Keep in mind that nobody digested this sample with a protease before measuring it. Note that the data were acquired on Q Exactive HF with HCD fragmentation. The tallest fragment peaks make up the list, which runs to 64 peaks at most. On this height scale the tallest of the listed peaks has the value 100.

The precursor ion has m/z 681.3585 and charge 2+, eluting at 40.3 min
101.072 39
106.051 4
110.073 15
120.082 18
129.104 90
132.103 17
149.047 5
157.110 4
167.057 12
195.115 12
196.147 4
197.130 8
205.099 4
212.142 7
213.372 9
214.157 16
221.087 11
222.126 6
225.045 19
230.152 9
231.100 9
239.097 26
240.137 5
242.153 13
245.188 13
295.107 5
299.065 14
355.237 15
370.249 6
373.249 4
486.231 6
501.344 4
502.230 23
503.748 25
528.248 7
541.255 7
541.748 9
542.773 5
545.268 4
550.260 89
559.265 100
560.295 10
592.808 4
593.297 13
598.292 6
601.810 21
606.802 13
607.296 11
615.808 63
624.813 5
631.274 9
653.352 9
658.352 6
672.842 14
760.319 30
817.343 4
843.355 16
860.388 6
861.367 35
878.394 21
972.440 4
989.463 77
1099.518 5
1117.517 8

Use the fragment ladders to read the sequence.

The precursor ion at m/z 681.3585 carries charge 2+, so its neutral mass is 1360.702 Da.

Stepping through the y ions from the C-terminus, beginning from water plus a proton (19.018):
y1 132.103: +113.085 = L/I
y2 245.188: +113.085 = L/I
y3 373.249: +128.061 = Q
y4 501.344: +128.095 = K
End of the y ladder to MH+: 860.37 = unidentified residues

b series from the N-terminal end, starting value H+ (1.007):
b 502.230: +501.223 = unidentified residues
b 631.274: +129.044 = E
b 760.319: +129.045 = E
b 861.367: +101.048 = T
b 989.463: +128.096 = K
b 1117.517: +128.054 = Q
Spacing between the final b ion and MH+ minus water: 226.18 = perhaps L/I + L/I

These singly charged ions give only part of the sequence: (501.223 Da)EETKQLL. Any L could be I.

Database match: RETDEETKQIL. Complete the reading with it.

- RETD: calculated 501.218, observed 501.223
The whole peptide comes to 1360.683 Da, against 1360.702 measured.

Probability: 0.99
Fragment assignments:
| m/z | ion |
|---|---|
| 132.103 | y1 |
| 245.188 | y2 |
| 373.249 | y3 |
| 501.344 | y4 |
| 502.230 | b4 |
| 631.274 | b5 |
| 760.319 | b6 |
| 861.367 | b7 |
| 989.463 | b8 |
| 1117.517 | b9 |
| 559.265 | b9(2+) |
| 615.808 | b10(2+) |
| 355.237 | y3-H2O |
| 843.355 | b7-H2O |
| 972.440 | b8-NH3 |
| 486.231 | b8-H2O(2+) |
| 1099.518 | b9-H2O |
| 550.260 | b9-H2O(2+) |
| 606.802 | b10-H2O(2+) |
| 607.296 | b10-NH3(2+) |
| 672.842 | precursor-NH3(2+) |
| 212.142 | internal TK-H2O |
| 214.157 | internal QI-CO |
| 230.152 | internal TK |
| 231.100 | internal ET |
| 242.153 | internal QI |
| 370.249 | internal KQI |
| 101.072 | imm. Q |